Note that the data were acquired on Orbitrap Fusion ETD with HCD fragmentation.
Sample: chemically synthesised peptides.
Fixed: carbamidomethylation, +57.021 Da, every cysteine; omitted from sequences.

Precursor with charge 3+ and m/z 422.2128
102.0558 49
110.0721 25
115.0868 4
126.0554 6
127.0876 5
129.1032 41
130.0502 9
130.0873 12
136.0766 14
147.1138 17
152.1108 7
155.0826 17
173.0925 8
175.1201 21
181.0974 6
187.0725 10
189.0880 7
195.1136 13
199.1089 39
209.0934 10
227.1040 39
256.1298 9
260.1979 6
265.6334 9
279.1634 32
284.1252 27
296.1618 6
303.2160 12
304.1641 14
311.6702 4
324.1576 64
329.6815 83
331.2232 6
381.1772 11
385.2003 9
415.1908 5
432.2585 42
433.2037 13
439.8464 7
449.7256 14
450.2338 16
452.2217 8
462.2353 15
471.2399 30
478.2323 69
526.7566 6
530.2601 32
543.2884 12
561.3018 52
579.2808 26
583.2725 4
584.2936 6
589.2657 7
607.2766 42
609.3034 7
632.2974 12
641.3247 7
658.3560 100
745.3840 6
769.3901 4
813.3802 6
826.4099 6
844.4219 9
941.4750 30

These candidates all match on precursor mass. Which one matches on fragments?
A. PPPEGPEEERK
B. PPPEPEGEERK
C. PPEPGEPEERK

PPEPGEPEERK, labeled C. Number of matched b and y ions: 9 for A, 8 for B and 15 for C.

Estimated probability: 0.99
What each peak is: 102.0558 -> imm(E); 127.0876 -> int(PG-28); 129.1032 -> y1-18; 130.0873 -> y1-17; 147.1138 -> y1; 152.1108 -> y2^2; 155.0826 -> int(PG); 187.0725 -> int(GE); 195.1136 -> b2; 199.1089 -> int(PE-28); 209.0934 -> int(PE-18); 227.1040 -> int(PE); 284.1252 -> int(EPG); 296.1618 -> a3; 303.2160 -> y2; 324.1576 -> b3; 329.6815 -> y5^2; 381.1772 -> int(PEPG); 385.2003 -> y6-18^2; 415.1908 -> int(EER); 432.2585 -> y3; 450.2338 -> a5; 462.2353 -> y8-18^2; 471.2399 -> y8^2; 478.2323 -> b5; 526.7566 -> y9-18^2; 543.2884 -> y4-18; 561.3018 -> y4; 579.2808 -> a6; 584.2936 -> y10^2; 589.2657 -> b6-18; 607.2766 -> b6; 641.3247 -> y5-17; 658.3560 -> y5; 769.3901 -> y6-18; 826.4099 -> y7-18; 844.4219 -> y7; 941.4750 -> y8